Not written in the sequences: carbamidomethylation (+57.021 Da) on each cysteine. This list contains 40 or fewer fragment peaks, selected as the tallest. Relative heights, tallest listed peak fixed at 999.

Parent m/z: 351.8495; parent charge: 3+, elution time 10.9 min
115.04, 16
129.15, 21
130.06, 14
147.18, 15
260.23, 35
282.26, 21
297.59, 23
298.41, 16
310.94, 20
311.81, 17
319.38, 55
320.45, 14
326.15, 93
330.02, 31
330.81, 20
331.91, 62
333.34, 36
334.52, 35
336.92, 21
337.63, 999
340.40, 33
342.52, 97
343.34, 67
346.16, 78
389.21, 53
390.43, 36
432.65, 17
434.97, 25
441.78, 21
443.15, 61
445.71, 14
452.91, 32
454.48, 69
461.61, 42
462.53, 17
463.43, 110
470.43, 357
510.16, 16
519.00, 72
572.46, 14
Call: [+43.0058]-AARWHNQK - 0.85; alternatively other - 0.15
Chemical formula: C45H68N18O12; Theoretical neutral mass: 1052.5264 Da; Precursor error: +0.2 ppm; Species: Bacillus subtilis; Order not fixed by the main ion series: R3-H5, N6-K8
Fragment matches:
115.04, 16 <unknown>
129.15, 21 <unknown>
130.06, 14 <unknown>
147.18, 15 <unknown>
260.23, 35 <unknown>
282.26, 21 <unknown>
297.59, 23 <unknown>
298.41, 16 <unknown>
310.94, 20 <unknown>
311.81, 17 <unknown>
319.38, 55 <unknown>
320.45, 14 <unknown>
326.15, 93 <unknown>
330.02, 31 <unknown>
330.81, 20 <unknown>
331.91, 62 <unknown>
333.34, 36 <b5++>
334.52, 35 <unknown>
336.92, 21 <unknown>
337.63, 999 <unknown>
340.40, 33 <unknown>
342.52, 97 <unknown>
343.34, 67 <unknown>
346.16, 78 <unknown>
389.21, 53 <y3+>
390.43, 36 <unknown>
432.65, 17 <unknown>
434.97, 25 <y6++>
441.78, 21 <unknown>
443.15, 61 <unknown>
445.71, 14 <unknown>
452.91, 32 <unknown>
454.48, 69 <unknown>
461.61, 42 <unknown>
462.53, 17 <unknown>
463.43, 110 <unknown>
470.43, 357 <y7++>
510.16, 16 <unknown>
519.00, 72 <unknown>
572.46, 14 <unknown>

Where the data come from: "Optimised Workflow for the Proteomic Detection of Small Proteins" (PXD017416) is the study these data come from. The sample was prepared from Bacillus subtilis subsp. subtilis str. 168. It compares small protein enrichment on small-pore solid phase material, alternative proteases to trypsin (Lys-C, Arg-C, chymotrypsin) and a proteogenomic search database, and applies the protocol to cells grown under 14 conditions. Sample conditions: strain: 168 trp+; material: cells; extract: Lys-C digest; method: LTQ Orbitrap Elite, CID. Proteolysis was carried out with trypsin. Peptide fragmentation: CID. The fragment scans are low resolution (about ±0.5 m/z).